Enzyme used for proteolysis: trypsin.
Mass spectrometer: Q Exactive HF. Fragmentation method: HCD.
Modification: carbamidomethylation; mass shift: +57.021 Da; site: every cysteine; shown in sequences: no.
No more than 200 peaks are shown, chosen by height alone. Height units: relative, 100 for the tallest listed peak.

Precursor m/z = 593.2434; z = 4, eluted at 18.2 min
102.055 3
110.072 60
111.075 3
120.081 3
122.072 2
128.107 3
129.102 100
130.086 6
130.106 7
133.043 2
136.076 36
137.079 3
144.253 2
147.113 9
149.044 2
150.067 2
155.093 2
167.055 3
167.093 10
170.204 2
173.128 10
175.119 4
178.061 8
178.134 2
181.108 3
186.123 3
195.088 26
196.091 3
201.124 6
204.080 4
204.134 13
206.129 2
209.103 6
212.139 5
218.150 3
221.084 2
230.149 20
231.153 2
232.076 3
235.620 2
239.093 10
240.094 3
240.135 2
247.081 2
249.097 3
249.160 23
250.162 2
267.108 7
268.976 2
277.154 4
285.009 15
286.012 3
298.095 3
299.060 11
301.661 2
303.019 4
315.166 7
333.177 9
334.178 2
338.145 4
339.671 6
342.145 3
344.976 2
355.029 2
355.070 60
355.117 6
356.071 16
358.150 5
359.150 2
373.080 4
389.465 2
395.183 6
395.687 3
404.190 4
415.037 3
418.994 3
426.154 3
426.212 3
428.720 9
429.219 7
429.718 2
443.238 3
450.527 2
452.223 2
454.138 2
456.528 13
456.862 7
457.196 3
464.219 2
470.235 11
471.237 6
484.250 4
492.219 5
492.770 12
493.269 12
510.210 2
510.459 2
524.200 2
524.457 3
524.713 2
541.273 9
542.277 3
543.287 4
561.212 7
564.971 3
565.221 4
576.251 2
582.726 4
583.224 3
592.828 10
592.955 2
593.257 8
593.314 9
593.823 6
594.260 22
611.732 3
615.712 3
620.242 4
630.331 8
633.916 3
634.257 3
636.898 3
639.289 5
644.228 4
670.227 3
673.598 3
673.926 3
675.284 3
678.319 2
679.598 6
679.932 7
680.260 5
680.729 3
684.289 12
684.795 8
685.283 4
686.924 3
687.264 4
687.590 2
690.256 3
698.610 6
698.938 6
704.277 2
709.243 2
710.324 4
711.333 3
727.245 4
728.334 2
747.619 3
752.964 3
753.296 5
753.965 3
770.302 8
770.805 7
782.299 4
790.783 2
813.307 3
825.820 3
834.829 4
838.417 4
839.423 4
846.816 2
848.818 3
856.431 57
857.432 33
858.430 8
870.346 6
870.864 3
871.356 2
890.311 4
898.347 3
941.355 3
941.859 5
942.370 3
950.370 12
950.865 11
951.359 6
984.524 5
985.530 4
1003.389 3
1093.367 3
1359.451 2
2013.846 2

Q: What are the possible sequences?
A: LYGHCAEGDCREDEHAHEGK
Probability correct: 0.99

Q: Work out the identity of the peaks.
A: 147.113 = y1; 204.134 = y2; 333.177 = y3; 167.093 = y3^2; 470.235 = y4; 235.620 = y4^2; 541.273 = y5; 339.671 = y6^2; 404.190 = y7^2; 684.289 = y11^2; 456.528 = y11^3; 770.302 = y13^2; 834.829 = y14^2; 870.346 = y15^2; 950.370 = y16^2; 633.916 = y16^3; 679.598 = y17^3; 698.610 = y18^3; 752.964 = y19^3; 564.971 = y19^4; 277.154 = b2; 1003.389 = b9; 782.299 = b13^2; 846.816 = b14^2; 129.102 = y1-H2O; 130.086 = y1-NH3; 186.123 = y2-H2O; 315.166 = y3-H2O; 452.223 = y4-H2O; 395.183 = y7-H2O^2; 675.284 = y11-H2O^2; 825.820 = y14-H2O^2; 941.355 = y16-H2O^2; 941.859 = b16-H2O^2; 249.160 = a2; 338.145 = internal EHA; 355.117 = internal GHC; 358.150 = internal YGH; 426.154 = internal GHCA; 102.055 = imm(E); 110.072 = imm(H); 133.043 = imm(C(cam)); 136.076 = imm(Y); 111.075 = imm(H) isotope; 130.106 = y1-H2O isotope; 137.079 = imm(Y) isotope; 250.162 = a2 isotope; 334.178 = y3 isotope; 359.150 = internal YGH isotope; 395.687 = y7-H2O^2 isotope; 456.862 = y11^3 isotope; 457.196 = y11^3 2nd isotope; 471.237 = y4 isotope; 542.277 = y5 isotope; 565.221 = y19^4 isotope; 679.932 = y17^3 isotope; 684.795 = y11^2 isotope; 753.296 = y19^3 isotope; 770.805 = y13^2 isotope; 950.865 = y16^2 isotope; 951.359 = y16^2 2nd isotope